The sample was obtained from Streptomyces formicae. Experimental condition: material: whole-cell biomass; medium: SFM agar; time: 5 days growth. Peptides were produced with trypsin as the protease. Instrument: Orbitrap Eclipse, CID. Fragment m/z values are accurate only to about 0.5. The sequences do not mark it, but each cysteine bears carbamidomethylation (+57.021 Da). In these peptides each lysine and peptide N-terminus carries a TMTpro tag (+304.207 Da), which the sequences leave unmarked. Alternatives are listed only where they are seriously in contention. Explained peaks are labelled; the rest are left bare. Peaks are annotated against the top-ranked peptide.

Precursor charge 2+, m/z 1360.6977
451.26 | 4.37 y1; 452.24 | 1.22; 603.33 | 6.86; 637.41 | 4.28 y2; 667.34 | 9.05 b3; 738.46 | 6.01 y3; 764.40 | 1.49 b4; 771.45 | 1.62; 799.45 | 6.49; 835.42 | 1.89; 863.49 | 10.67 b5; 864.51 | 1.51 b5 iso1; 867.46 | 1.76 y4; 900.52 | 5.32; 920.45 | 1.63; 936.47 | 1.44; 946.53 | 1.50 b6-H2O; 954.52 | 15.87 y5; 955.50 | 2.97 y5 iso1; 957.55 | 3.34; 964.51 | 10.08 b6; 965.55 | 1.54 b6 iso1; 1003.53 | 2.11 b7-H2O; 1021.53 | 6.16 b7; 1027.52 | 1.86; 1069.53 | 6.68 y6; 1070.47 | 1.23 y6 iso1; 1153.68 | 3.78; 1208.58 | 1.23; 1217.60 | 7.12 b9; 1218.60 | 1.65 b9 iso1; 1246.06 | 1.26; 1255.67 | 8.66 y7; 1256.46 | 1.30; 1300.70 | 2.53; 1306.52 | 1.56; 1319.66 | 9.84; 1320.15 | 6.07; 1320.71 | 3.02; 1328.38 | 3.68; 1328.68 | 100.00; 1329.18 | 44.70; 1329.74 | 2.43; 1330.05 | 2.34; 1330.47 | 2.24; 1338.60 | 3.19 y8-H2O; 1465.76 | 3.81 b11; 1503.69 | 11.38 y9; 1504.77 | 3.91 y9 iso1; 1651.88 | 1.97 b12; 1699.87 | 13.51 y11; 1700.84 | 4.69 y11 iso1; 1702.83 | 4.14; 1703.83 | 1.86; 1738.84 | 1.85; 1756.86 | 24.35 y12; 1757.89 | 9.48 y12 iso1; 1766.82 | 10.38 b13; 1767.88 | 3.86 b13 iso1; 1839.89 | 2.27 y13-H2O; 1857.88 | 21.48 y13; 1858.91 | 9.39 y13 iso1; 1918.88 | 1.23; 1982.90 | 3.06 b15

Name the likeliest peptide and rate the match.
M[Oxidation]TNPVTGPVFTWDSETWK (very high)

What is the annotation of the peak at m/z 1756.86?
The annotation at m/z 1756.86 is y12, which stands for the last 12 residues (GPVFTWDSETWK), charge 1+.

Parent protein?
Outer membrane stress sensor protease DegS (KY5_2774, A0A291Q840), residues 242 to 259.

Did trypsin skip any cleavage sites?
None present.